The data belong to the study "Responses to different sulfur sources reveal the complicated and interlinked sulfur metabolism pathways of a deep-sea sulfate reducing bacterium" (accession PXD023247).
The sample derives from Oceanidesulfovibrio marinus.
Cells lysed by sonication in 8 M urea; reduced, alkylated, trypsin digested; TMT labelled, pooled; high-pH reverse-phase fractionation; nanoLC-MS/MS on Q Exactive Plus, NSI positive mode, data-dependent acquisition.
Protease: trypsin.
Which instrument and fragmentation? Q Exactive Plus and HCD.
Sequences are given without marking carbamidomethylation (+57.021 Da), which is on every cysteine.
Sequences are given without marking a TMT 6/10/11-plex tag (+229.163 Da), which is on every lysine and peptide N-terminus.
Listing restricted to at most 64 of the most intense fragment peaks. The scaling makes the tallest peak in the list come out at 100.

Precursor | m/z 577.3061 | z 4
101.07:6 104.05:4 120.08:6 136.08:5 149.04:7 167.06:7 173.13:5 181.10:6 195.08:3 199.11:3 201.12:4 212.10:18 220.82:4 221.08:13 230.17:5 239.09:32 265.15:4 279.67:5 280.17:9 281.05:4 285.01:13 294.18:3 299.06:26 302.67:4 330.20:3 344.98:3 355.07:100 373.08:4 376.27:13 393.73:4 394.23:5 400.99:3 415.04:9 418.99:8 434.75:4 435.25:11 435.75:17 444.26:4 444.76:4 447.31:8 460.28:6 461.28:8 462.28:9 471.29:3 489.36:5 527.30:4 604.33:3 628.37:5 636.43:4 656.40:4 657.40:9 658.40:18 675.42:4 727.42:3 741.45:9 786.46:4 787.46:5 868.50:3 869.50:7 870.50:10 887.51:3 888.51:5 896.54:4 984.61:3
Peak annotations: 376.27 y1 +K, 489.36 y2 +I, 636.43 y3 +F, 896.54 y5 +PY, 527.30 b3 +APE, 727.42 b5 +LS, 104.05 Imm-M, 120.08 Imm-F, 136.08 Imm-Y, 230.17 tag ion
Top hit: APELSMASCAYPYFIK
Estimated confidence: 90%
Modified residues: only the fixed ones
Molecular formula: C101[13C]8H166N20[15N]2O28S2
Monoisotopic mass: 2305.1892 Da
Intensity explained: 10%
Residues the ladder does not order: A1-E3, L4-S5, M6-Y11, P12-Y13